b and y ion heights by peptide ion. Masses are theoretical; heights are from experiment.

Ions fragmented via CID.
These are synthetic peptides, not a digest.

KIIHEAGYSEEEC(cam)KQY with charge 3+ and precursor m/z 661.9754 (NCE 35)
• 242.1863: 4 b2
• 299.6363: 2 y4²⁺
• 310.1397: 22 y2
• 311.1896: 14 b5²⁺
• 346.7081: 18 b6²⁺
• 355.2704: 16 b3
• 364.1576: 4 y5²⁺
• 375.2189: 13 b7²⁺
• 428.6789: 7 y6²⁺
• 438.2347: 37 y3
• 456.7505: 99 b8²⁺
• 492.3293: 39 b4
• 493.2002: 17 y7²⁺
• 500.2665: 78 b9²⁺
• 536.7162: 24 y8²⁺
• 564.7878: 193 b10²⁺
• 598.2654: 80 y4
• 618.2479: 8 y9²⁺
• 621.3719: 31 b5
• 629.3091: 225 b11²⁺
• 646.7586: 47 y10²⁺
• 682.2772: 4 y11²⁺
• 692.4090: 25 b6
• 693.8304: 197 b12²⁺
• 727.3079: 84 y5
• 746.7985: 22 y12²⁺
• 749.4304: 16 b7
• 773.8458: 171 b13²⁺
• 815.3279: 45 y13²⁺
• 837.8932: 532 b14²⁺
• 856.3505: 79 y6
• 871.8699: 15 y14²⁺
• 901.9225: 999 b15²⁺
• 912.4938: 65 b8
• 928.4120: 47 y15²⁺
• 985.3931: 27 y7
• 999.5258: 25 b9
• 1072.4252: 35 y8
• 1128.5684: 20 b10
• 1235.4885: 2 y9
• 1257.6110: 7 b11
• 1292.5100: 6 y10
• 1363.5471: 2 y11
• 1386.6536: 4 b12
• 1492.5897: 1 y12
• 1546.6842: 1 b13

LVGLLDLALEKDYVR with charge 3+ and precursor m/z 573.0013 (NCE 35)
• 175.1190: 3 y1
• 213.1598: 55 b2
• 270.1812: 12 b3
• 274.1874: 1 y2
• 276.6425: 1 y4²⁺
• 340.6899: 1 y5²⁺
• 383.2653: 12 b4
• 405.2112: 1 y6²⁺
• 437.2507: 4 y3
• 461.7533: 4 y7²⁺
• 496.3493: 8 b5
• 497.2718: 6 y8²⁺
• 552.2776: 4 y4
• 553.8138: 10 y9²⁺
• 583.3632: 1 b11²⁺
• 611.3273: 37 y10²⁺
• 611.3763: 37 b6
• 640.8766: 2 b12²⁺
• 667.8694: 116 y11²⁺
• 680.3726: 1 y5
• 724.4114: 18 y12²⁺
• 724.4603: 18 b7
• 752.9221: 999 y13²⁺
• 795.4974: 1 b8
• 802.4564: 44 y14²⁺
• 809.4152: 2 y6
• 908.5815: 1 b9
• 922.4993: 1 y7
• 993.5364: 1 y8
• 1037.6241: 1 b10
• 1106.6205: 1 y9
• 1280.7460: 1 b12

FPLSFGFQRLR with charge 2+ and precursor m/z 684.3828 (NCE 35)
• 245.1284: 197 b2
• 288.2030: 211 y2
• 358.2125: 156 b3
• 360.2192: 22 y5²⁺
• 388.7299: 25 y6²⁺
• 444.3041: 78 y3
• 445.2445: 199 b4
• 462.2641: 208 y7²⁺
• 505.7802: 531 y8²⁺
• 540.7849: 117 b9²⁺
• 562.3222: 499 y9²⁺
• 572.3627: 156 y4
• 592.3130: 120 b5
• 597.3269: 196 b10²⁺
• 610.8486: 999 y10²⁺
• 649.3344: 75 b6
• 719.4311: 98 y5
• 776.4526: 319 y6
• 796.4028: 30 b7
• 923.5210: 204 y7
• 924.4614: 143 b8
• 1010.5530: 401 y8
• 1080.5625: 361 b9
• 1123.6371: 183 y9
• 1193.6466: 626 b10
• 1220.6898: 44 y10

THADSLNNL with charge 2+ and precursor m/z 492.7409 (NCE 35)
• 213.0926: 5 b4²⁺
• 239.1139: 43 b2
• 246.1448: 253 y2
• 310.1510: 14 b3
• 313.1506: 34 b6²⁺
• 360.1878: 196 y3
• 370.1721: 72 b7²⁺
• 425.1779: 81 b4
• 427.1936: 999 b8²⁺
• 442.2170: 10 y8²⁺
• 473.2718: 36 y4
• 512.2100: 57 b5
• 560.3038: 31 y5
• 625.2940: 391 b6
• 675.3308: 11 y6
• 739.3369: 605 b7
• 746.3679: 31 y7
• 853.3799: 427 b8

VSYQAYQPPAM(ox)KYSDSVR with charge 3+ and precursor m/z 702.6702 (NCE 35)
• 238.6268: 1 y4²⁺
• 274.1874: 1 y2
• 282.1428: 1 y5²⁺
• 350.1711: 7 b3
• 361.2194: 21 y3
• 427.7220: 12 y7²⁺
• 476.2463: 6 y4
• 478.2296: 41 b4
• 501.2397: 13 y8²⁺
• 549.2667: 72 b5
• 563.2784: 16 y5
• 585.2846: 25 y10²⁺
• 633.8110: 999 y11²⁺
• 690.8345: 50 b12²⁺
• 712.3301: 27 b6
• 726.3417: 10 y6
• 772.3661: 5 b13²⁺
• 815.8821: 113 b14²⁺
• 840.3887: 182 b7
• 854.4366: 2 y7
• 937.4414: 5 b8
• 1001.4720: 2 y8
• 1034.4941: 2 b9
• 1072.5092: 1 y9
• 1105.5312: 4 b10
• 1252.5667: 4 b11
• 1266.6147: 9 y11

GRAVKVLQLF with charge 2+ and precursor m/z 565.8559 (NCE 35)
• 166.0863: 105 y1
• 214.1299: 67 b2
• 256.6688: 36 b5²⁺
• 279.1703: 164 y2
• 285.1670: 83 b3
• 306.2030: 60 b6²⁺
• 362.7451: 95 b7²⁺
• 374.2418: 2 y6²⁺
• 384.2354: 355 b4
• 407.2289: 58 y3
• 423.7760: 14 y7²⁺
• 426.7743: 272 b8²⁺
• 459.2946: 18 y8²⁺
• 483.3164: 999 b9²⁺
• 512.3303: 273 b5
• 520.3130: 85 y4
• 537.3452: 268 y9²⁺
• 611.3987: 314 b6
• 619.3813: 19 y5
• 724.4828: 589 b7
• 747.4763: 50 y6
• 846.5447: 39 y7
• 852.5414: 319 b8
• 917.5818: 61 y8
• 965.6255: 144 b9
• 1073.6830: 1 y9

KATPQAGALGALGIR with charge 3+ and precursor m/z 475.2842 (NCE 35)
• 173.1159: 17 y3²⁺
• 175.1190: 17 y1
• 200.1394: 6 b2
• 229.6579: 11 y4²⁺
• 263.6528: 6 b5²⁺
• 265.1765: 4 y5²⁺
• 288.2030: 75 y2
• 293.6872: 17 y6²⁺
• 299.1714: 14 b6²⁺
• 301.1870: 31 b3
• 327.6821: 11 b7²⁺
• 345.2245: 322 y3
• 350.2292: 37 y7²⁺
• 363.2007: 44 b8²⁺
• 385.7478: 22 y8²⁺
• 398.2398: 10 b4
• 414.2585: 27 y9²⁺
• 419.7427: 321 b9²⁺
• 448.2534: 126 b10²⁺
• 449.7771: 81 y10²⁺
• 458.3085: 128 y4
• 483.7720: 49 b11²⁺
• 513.8063: 9 y11²⁺
• 526.2984: 43 b5
• 529.3456: 49 y5
• 540.3140: 999 b12²⁺
• 562.3328: 27 y12²⁺
• 568.8248: 100 b13²⁺
• 586.3671: 258 y6
• 597.3355: 36 b6
• 625.3668: 62 b14²⁺
• 648.3751: 29 y14²⁺
• 654.3569: 32 b7
• 699.4512: 28 y7
• 725.3940: 67 b8
• 770.4883: 5 y8
• 827.5098: 3 y9
• 838.4781: 13 b9
• 895.4996: 5 b10
• 898.5469: 1 y10
• 966.5367: 6 b11

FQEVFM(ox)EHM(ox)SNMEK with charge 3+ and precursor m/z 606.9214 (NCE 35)
• 204.1016: 1 y3²⁺
• 261.1230: 2 y4²⁺
• 276.1343: 111 b2
• 276.1554: 111 y2
• 304.6391: 1 y5²⁺
• 378.1568: 2 y6²⁺
• 405.1768: 37 b3
• 407.1959: 2 y3
• 446.6862: 5 y7²⁺
• 504.2453: 18 b4
• 511.2075: 6 y8²⁺
• 521.2388: 4 y4
• 532.7289: 5 b8²⁺
• 584.7252: 24 y9²⁺
• 606.2466: 1 b9²⁺
• 608.2708: 1 y5
• 649.7626: 4 b10²⁺
• 651.3137: 3 b5
• 658.2594: 152 y10²⁺
• 707.7936: 205 y11²⁺
• 755.3062: 14 y6
• 772.3044: 999 b12²⁺
• 772.3149: 999 y12²⁺
• 798.3491: 2 b6
• 836.3442: 39 y13²⁺
• 836.8256: 39 b13²⁺
• 892.3652: 5 y7
• 927.3917: 1 b7
• 1021.4077: 3 y8
• 1064.4506: 1 b8
• 1168.4431: 1 y9
• 1211.4860: 1 b9
• 1298.5181: 1 b10
• 1315.5116: 1 y10
• 1543.6014: 1 b12
• 1543.6226: 1 y12

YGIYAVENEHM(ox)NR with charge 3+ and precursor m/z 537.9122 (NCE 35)
• 175.1190: 4 y1
• 218.6023: 1 y3²⁺
• 221.0921: 59 b2
• 287.1317: 4 y4²⁺
• 289.1619: 29 y2
• 334.1761: 74 b3
• 351.6530: 1 y5²⁺
• 408.6745: 23 y6²⁺
• 436.1973: 8 y3
• 473.1958: 49 y7²⁺
• 497.2395: 28 b4
• 522.7300: 103 y8²⁺
• 558.2485: 190 y9²⁺
• 568.2766: 18 b5
• 573.2562: 9 y4
• 588.7697: 1 b10²⁺
• 639.7802: 999 y10²⁺
• 662.2874: 2 b11²⁺
• 667.3450: 13 b6
• 696.3223: 268 y11²⁺
• 702.2988: 3 y5
• 719.3088: 3 b12²⁺
• 796.3876: 5 b7
• 816.3417: 8 y6
• 910.4305: 1 b8
• 945.3843: 4 y7
• 1039.4731: 1 b9
• 1044.4528: 1 y8
• 1115.4899: 1 y9

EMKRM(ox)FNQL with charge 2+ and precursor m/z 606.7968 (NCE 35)
• 260.1605: 62 y2
• 261.0904: 13 b2
• 374.2034: 36 y3
• 389.1853: 7 b3
• 476.7553: 231 y7²⁺
• 477.2202: 231 b7²⁺
• 521.2719: 26 y4
• 541.2495: 320 b8²⁺
• 542.2755: 999 y8²⁺
• 545.2864: 46 b4
• 668.3073: 12 y5
• 692.3218: 37 b5
• 824.4083: 107 y6
• 839.3903: 67 b6
• 952.5033: 42 y7
• 953.4332: 118 b7
• 1081.4917: 4 b8
• 1083.5438: 1 y8

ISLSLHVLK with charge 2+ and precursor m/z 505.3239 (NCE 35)
• 147.1128: 34 y1
• 201.1234: 263 b2
• 260.1969: 129 y2
• 305.2078: 3 y5²⁺
• 314.2074: 21 b3
• 326.1949: 2 b6²⁺
• 359.2653: 154 y3
• 375.7291: 25 b7²⁺
• 401.2395: 76 b4
• 405.2658: 824 y7²⁺
• 432.2711: 5 b8²⁺
• 448.7818: 772 y8²⁺
• 496.3242: 967 y4
• 514.3235: 7 b5
• 609.4083: 273 y5
• 651.3824: 126 b6
• 696.4403: 959 y6
• 750.4509: 196 b7
• 809.5244: 999 y7
• 863.5349: 310 b8
• 896.5564: 499 y8

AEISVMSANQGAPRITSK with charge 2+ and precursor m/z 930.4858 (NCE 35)
• 314.1711: 18 b3
• 335.1925: 29 y3
• 401.2031: 31 b4
• 448.2766: 29 y4
• 479.2774: 4 y9²⁺
• 500.2715: 87 b5
• 536.2989: 9 y10²⁺
• 604.3777: 36 y5
• 615.3335: 30 y12²⁺
• 631.3120: 32 b6
• 680.8537: 119 y13²⁺
• 701.4304: 999 y6
• 706.8512: 16 b14²⁺
• 718.3440: 24 b7
• 730.3879: 117 y14²⁺
• 763.3932: 8 b15²⁺
• 772.4676: 160 y7
• 773.9039: 225 y15²⁺
• 789.3811: 29 b8
• 813.9171: 26 b16²⁺
• 829.4890: 395 y8
• 830.4460: 650 y16²⁺
• 894.9673: 36 y17²⁺
• 903.4241: 57 b9
• 957.5476: 138 y9
• 1031.4827: 81 b10
• 1071.5906: 354 y10
• 1088.5040: 50 b11
• 1142.6277: 311 y11
• 1159.5413: 111 b12
• 1229.6597: 519 y12
• 1256.5940: 8 b13
• 1360.7002: 428 y13
• 1412.6951: 36 b14
• 1459.7686: 63 y14
• 1525.7792: 69 b15
• 1546.8007: 76 y15
• 1626.8268: 47 b16
• 1659.8846: 2 y16
• 1713.8589: 20 b17

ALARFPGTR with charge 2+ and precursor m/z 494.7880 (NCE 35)
• 175.1190: 380 y1
• 185.1284: 263 b2
• 256.1656: 75 b3
• 276.1666: 42 y2
• 280.1712: 18 b5²⁺
• 289.1583: 26 y5²⁺
• 328.6976: 13 b6²⁺
• 333.1881: 60 y3
• 357.2083: 18 b7²⁺
• 367.2088: 70 y6²⁺
• 402.7274: 142 y7²⁺
• 407.7321: 65 b8²⁺
• 412.2667: 519 b4
• 430.2408: 999 y4
• 459.2694: 114 y8²⁺
• 559.3351: 517 b5
• 577.3093: 922 y5
• 656.3879: 41 b6
• 713.4093: 171 b7
• 733.4104: 10 y6
• 804.4475: 34 y7
• 814.4570: 496 b8
• 917.5316: 6 y8